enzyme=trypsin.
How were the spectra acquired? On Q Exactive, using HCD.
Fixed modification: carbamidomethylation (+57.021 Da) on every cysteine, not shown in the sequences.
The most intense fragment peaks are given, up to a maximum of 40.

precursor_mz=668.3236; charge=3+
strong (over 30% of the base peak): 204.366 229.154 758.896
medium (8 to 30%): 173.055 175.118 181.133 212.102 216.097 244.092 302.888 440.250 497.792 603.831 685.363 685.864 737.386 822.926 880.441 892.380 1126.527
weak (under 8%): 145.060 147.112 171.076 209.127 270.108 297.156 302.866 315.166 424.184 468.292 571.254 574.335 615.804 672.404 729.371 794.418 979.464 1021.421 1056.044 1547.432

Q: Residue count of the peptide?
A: The peptide is 18 residues long.

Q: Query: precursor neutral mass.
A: 2001.949 Da, which is the difference m/z − 1.00728 multiplied by 3.

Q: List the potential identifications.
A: DGADGAFYPDEIQRPPVR - 0.99

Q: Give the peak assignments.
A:
758.896  y12++
822.926  y14++
685.864  y11++ isotope
685.363  y11++
173.055  b2
175.118  y1
497.792  y8++
603.831  y10++
244.092  b3
880.441  y15++
216.097  a3
794.418  y13++
468.292  y4
145.060  a2

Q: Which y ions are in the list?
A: y1, y4, y8, y10, y11, y12, y13, y14 and y15.

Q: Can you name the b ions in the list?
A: b2 and b3.

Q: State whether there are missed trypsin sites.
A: None present.

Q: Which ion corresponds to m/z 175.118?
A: The ion at m/z 175.118 is y1, corresponding to the last residue (R), charge 1+.